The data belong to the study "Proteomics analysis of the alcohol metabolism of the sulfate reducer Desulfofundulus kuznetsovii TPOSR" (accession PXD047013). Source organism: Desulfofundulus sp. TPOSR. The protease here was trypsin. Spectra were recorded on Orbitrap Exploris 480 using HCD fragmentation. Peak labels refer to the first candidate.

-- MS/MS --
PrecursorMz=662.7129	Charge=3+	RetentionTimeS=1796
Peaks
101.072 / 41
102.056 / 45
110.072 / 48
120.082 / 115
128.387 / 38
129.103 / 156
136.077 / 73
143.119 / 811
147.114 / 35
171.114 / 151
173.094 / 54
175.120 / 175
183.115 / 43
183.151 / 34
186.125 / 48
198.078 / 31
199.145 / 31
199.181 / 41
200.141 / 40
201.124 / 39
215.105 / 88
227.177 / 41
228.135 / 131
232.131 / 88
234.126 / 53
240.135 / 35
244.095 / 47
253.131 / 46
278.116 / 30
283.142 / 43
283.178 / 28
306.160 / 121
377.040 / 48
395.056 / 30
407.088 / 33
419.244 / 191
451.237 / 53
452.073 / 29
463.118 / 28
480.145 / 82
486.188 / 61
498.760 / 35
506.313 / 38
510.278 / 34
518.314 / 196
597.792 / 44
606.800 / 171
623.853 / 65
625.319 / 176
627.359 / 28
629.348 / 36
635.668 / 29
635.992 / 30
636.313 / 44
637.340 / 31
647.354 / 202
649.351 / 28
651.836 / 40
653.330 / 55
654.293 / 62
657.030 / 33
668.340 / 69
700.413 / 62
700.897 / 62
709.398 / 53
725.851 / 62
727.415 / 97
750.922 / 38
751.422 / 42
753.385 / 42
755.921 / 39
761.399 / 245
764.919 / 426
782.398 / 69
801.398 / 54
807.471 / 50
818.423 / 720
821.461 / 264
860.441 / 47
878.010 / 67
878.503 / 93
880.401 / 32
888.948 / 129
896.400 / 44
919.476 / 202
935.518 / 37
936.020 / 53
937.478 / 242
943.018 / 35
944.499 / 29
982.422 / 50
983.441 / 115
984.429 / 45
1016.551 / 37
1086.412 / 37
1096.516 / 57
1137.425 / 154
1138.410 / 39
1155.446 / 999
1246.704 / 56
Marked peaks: 232.131 y2 +NV; 227.177 b2 +IL; 506.313 b5 +AAH; 1246.704 b12; 623.853 b12 2+; 700.897 b14 2+ +PG; 764.919 b15 2+ +Q; 821.461 b16 2+ +L; 878.010 b17 2+ +I; 215.105 y2-NH3; 755.921 b15-H2O 2+; 199.181 a2; 657.030 precursor-NH3 3+; 101.072 immonium Q; 102.056 immonium E; 110.072 immonium H
Hits:
- ILAAHAGLDRVEPGQLINV, 0.80
Observed mass: 1985.117 Da